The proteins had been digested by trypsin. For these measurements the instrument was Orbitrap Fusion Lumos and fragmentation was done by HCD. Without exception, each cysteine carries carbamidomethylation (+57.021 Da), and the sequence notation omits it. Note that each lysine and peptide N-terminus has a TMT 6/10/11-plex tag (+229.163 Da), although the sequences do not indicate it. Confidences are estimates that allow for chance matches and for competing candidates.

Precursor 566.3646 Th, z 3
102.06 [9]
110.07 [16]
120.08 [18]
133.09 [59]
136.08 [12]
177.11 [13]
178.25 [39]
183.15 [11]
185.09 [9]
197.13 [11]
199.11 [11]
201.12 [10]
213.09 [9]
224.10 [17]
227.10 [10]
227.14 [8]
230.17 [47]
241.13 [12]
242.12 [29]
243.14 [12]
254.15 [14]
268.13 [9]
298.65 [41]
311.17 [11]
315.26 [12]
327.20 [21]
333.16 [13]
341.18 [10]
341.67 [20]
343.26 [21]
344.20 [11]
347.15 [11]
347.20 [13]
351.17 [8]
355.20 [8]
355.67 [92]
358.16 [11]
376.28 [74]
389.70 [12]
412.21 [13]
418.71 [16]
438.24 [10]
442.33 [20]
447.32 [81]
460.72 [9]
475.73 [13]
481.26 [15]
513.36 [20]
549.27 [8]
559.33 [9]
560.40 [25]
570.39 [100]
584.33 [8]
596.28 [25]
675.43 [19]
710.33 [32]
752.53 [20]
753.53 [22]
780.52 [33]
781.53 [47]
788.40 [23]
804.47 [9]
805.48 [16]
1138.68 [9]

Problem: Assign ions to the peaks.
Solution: 376.28 = y1 +K, 447.32 = y2 +A, 560.40 = y3 +L, 675.43 = y4 +D, 804.47 = y5 +E, 343.26 = b1 +I, 442.33 = b2 +V, 513.36 = b3 +A, 570.39 = b4 +G, 780.52 = b6 +PI, 315.26 = a1, 752.53 = a6, 358.16 = internal-LED, 102.06 = imm E, 230.17 = tag ion

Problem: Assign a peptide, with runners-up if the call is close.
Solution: IVAGPILEDLAK
Probability correct: 99%

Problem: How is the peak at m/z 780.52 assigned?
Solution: For m/z 780.52, the assignment is b6: the first 6 residues (IVAGPI), charge 1+.

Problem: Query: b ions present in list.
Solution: b1, b2, b3, b4 and b6.

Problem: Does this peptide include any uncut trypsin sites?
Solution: The peptide contains none.

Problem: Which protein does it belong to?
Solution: Glycerol operon regulatory protein (Dhaf_4386, B8FVI9), residues 85 to 96.